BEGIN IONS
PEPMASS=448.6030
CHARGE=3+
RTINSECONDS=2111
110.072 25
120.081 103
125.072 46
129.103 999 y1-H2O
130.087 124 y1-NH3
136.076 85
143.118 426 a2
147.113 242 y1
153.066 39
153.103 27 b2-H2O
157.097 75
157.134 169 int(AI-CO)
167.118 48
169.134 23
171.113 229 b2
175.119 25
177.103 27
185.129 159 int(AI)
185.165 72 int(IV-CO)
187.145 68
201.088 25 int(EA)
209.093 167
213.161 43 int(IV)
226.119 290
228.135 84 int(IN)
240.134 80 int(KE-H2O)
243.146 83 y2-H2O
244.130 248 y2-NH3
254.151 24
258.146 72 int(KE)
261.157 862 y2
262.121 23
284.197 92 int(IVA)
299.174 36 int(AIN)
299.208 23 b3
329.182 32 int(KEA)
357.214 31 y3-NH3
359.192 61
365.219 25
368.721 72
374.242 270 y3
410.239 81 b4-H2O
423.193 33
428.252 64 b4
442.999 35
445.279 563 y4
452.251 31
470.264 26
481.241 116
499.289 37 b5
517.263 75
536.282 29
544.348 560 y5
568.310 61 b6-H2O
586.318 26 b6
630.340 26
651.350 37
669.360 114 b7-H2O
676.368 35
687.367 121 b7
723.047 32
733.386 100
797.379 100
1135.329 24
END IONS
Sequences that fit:
1. GIKEASTIVAINK | 99%
Mass error: +3.8 ppm
Intensity explained: 76%
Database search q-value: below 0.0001
Order not shown by the fragments: G1-I2

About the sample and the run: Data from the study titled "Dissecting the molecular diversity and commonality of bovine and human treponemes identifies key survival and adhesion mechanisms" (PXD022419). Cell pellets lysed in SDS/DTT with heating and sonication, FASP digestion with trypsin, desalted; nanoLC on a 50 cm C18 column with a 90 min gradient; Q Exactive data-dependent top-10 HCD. Recorded for this sample: material: cell pellet. Proteins were digested with trypsin. Measured on Q Exactive.